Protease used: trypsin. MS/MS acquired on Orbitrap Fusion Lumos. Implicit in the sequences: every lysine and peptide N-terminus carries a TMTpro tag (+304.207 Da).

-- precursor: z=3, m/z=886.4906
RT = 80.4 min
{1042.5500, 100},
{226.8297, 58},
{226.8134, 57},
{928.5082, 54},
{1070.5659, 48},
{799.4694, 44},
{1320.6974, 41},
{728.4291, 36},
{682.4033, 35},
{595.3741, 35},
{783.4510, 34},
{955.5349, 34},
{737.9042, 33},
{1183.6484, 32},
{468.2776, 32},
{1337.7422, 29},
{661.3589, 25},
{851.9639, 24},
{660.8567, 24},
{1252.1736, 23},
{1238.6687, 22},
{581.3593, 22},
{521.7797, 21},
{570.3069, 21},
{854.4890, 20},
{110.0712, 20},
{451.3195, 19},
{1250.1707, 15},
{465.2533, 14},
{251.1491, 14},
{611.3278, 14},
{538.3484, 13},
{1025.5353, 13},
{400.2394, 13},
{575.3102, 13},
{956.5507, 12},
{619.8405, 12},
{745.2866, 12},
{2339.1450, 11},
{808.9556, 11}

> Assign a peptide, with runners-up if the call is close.
YLFAENPVVHLDTATSGSK, probability 90%

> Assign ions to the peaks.
- Imm-H, 110.0712
- internal HL, 251.1491
- y1+, 451.3195
- b1+, 468.2776
- y2+, 538.3484
- b2+, 581.3593
- y3+, 595.3741
- y10++, 660.8567
- y10++ isotope, 661.3589
- y4+, 682.4033
- b3+, 728.4291
- b10++, 737.9042
- y5+, 783.4510
- b4+, 799.4694
- b12++, 851.9639
- y6+, 854.4890
- b5+, 928.5082
- y7+, 955.5349
- b6+, 1042.5500
- y8+, 1070.5659
- y9+, 1183.6484
- b8+, 1238.6687
- y10+, 1320.6974
- b9+, 1337.7422

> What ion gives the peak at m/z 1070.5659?
m/z 1070.5659: y8+, the last 8 residues (DTATSGSK), charge 1+.

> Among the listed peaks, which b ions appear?
b1, b2, b3, b4, b5, b6, b8, b9, b10 and b12.

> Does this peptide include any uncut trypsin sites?
There are none.

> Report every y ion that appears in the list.
y1, y2, y3, y4, y5, y6, y7, y8, y9 and y10.